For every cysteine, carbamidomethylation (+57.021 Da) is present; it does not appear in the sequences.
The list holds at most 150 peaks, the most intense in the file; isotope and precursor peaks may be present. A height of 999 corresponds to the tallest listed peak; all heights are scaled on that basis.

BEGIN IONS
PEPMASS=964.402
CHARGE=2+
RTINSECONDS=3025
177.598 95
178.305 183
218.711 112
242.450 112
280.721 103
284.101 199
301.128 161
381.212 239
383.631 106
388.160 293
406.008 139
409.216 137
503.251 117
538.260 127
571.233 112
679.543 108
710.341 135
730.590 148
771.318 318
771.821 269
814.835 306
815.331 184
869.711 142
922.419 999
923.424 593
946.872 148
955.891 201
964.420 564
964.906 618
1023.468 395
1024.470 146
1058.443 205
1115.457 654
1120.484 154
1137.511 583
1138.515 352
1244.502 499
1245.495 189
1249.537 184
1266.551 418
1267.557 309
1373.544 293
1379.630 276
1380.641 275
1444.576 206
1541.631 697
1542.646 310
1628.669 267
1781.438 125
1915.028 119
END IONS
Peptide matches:
1. TDDGCLENTPDTAEFSR [99%]
Modified residues: only the fixed ones
Elemental formula: C77H118N22O34S
Calculated mass: 1926.7902 Da
Share of listed intensity explained: 37%
Bond coverage: 8 of 16
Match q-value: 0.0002
Source protein: Isoform 2 of Neuroendocrine protein 7B2 (SCG5, P05408-2)
Protein's organism: Homo sapiens
Precursor neutral mass: 1926.789 Da
Residues whose order the peaks leave open: T1-C5, P10-D11, T12-A13, F15-R17
Fragment assignments: 409.216 y3 | 538.260 y4 | 710.341 y6 | 922.419 y8 | 923.424 y8 13C | 955.891 prec-NH3++ | 1023.468 y9 | 1024.470 y9 13C | 1120.484 y10-NH3 | 1137.511 y10 | 1138.515 y10 13C | 1266.551 y11 | 1267.557 y11 13C | 1379.630 y12 | 1380.641 y12 13C
Probably co-isolated: WNSPAEEGSSDCEVFSK (2+, m/z 964.90): 301.128 b2 | 381.212 y3 | 388.160 b3 | 1058.443 y9 | 1115.457 y10 | 1244.502 y11 | 1373.544 y12 | 1444.576 y13 | 1541.631 y14 | 1628.669 y15

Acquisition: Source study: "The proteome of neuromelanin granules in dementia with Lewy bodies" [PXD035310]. Origin (species): Homo sapiens. Protease: trypsin. Run on Orbitrap Fusion Lumos, fragmented with HCD.